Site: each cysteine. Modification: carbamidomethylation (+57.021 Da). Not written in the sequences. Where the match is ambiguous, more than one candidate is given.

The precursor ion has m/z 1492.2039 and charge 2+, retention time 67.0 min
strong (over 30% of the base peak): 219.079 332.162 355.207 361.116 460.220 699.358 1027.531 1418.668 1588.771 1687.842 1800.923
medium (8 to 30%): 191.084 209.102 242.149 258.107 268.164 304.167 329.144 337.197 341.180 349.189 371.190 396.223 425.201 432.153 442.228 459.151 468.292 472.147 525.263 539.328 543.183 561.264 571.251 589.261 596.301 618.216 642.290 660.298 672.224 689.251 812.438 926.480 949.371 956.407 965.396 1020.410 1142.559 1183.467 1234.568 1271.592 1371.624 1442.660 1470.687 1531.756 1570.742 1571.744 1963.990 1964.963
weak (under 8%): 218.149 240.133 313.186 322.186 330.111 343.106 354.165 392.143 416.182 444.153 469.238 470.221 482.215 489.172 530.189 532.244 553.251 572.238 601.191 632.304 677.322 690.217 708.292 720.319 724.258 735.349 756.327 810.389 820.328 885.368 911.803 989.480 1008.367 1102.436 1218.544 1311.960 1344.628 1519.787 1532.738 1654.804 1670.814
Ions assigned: 218.15 -> y2 +AK; 355.21 -> y3 +H; 468.29 -> y4 +I; 539.33 -> y5 +A; 699.36 -> y6 +C; 812.44 -> y7 +L; 926.48 -> y8 +N; 1027.53 -> y9 +T; 1142.56 -> y10 +D; 1271.59 -> y11 +E; 1418.67 -> y12 +F; 1531.76 -> y13 +L; 1588.77 -> y14 +G; 1687.84 -> y15 +V; 1800.92 -> y16 +L; 1963.99 -> y17 +Y; 219.08 -> b2 +M(ox)A; 332.16 -> b3 +L; 460.22 -> b4 +Q; 589.26 -> b5 +E; 660.30 -> b6 +A; 820.33 -> b7 +C; 949.37 -> b8 +E; 1020.41 -> b9 +A; 1183.47 -> b10 +Y; 337.20 -> y3-H2O; 1571.74 -> y14-NH3; 1670.81 -> y15-NH3; 268.16 -> b3-CH4SO; 396.22 -> b4-CH4SO; 525.26 -> b5-CH4SO; 571.25 -> b5-H2O; 572.24 -> b5-NH3; 596.30 -> b6-CH4SO; 642.29 -> b6-H2O; 756.33 -> b7-CH4SO; 885.37 -> b8-CH4SO; 956.41 -> b9-CH4SO; 191.08 -> a2; 304.17 -> a3; 561.26 -> a5; 632.30 -> a6; 209.10 -> internal-HA; 242.15 -> internal-LQ; 258.11 -> internal-QE; 313.19 -> internal-ALQ; 322.19 -> internal-AIH; 329.14 -> internal-QEA; 343.11 -> internal-EAC-H2O; 361.12 -> internal-EAC; 371.19 -> internal-LQE; 392.14 -> internal-FED; 432.15 -> internal-ACEA; 442.23 -> internal-ALQE; 482.22 -> internal-CAIH; 489.17 -> internal-QEAC
Candidate peptides:
  M(ox)ALQEACEAYLVGLFEDTNLCAIHAK 99%
Modifications: oxidation on M1; Calculated mass: 2982.3926 Da; Error: +0.2 ppm; Observed mass: 2982.393 Da

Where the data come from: The origin of the sample is Homo sapiens. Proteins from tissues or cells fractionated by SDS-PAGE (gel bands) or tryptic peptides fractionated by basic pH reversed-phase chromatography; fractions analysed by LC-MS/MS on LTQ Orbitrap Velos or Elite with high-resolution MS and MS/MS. Sample details: clinical group: histologically normal; time: fetal; material: testis; extract: basic reversed-phase peptide fractionation; method: basic reversed-phase fractionation, LTQ Orbitrap Elite; fraction: 24. Ion dissociation was performed by HCD.